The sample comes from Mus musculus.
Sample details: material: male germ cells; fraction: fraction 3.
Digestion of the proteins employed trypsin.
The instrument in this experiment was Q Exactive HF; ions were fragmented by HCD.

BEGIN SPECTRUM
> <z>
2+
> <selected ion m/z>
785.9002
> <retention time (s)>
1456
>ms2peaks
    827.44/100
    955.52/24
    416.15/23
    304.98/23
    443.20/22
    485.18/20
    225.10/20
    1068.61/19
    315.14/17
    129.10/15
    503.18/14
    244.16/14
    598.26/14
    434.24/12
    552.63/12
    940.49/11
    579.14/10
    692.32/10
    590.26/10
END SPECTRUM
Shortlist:
  DYHSLKPSATAPQR, probability 90%
Mods: none
Formula: C68H107N21O22
Monoisotopic mass: 1569.7900 Da
Share of listed intensity explained: 60%
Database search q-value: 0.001
Source protein: Exportin-6 (Xpo6, Q924Z6)
Taxon: Mus musculus
Peak annotations:
225.10 → int(HS)
416.15 → b_3
485.18 → b_4-H2O
503.18 → b_4
598.26 → b_5-H2O
827.44 → y_8
955.52 → y_9
1068.61 → y_10